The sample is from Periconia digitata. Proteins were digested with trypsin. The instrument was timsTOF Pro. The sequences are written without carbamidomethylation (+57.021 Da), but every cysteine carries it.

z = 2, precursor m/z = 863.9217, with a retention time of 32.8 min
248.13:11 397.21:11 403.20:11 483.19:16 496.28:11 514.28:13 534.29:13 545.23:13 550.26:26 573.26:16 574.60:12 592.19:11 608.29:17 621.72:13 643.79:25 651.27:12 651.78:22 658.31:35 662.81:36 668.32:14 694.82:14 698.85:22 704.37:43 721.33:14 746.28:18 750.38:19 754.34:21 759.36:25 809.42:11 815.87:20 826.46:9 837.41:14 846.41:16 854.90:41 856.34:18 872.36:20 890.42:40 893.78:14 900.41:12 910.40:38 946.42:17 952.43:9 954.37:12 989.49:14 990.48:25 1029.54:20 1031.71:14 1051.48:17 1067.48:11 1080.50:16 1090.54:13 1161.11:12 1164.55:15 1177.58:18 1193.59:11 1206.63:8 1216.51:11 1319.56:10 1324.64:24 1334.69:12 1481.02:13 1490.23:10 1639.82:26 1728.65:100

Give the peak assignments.
* 403.20 = b4
* 550.26 = b5
* 704.37 = y7
* 809.42 = a8
* 837.41 = b8
* 854.90 = p-18^2
* 890.42 = y9
* 989.49 = y10
* 1080.50 = b11
* 1090.54 = y11
* 1177.58 = y12
* 1193.59 = b12
* 1324.64 = y13
* 1639.82 = y16

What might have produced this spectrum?
SMIAFSTVADGISQSGR, confident

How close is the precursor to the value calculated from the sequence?
Compared with the calculated m/z (863.9251), the error amounts to -3.9 ppm.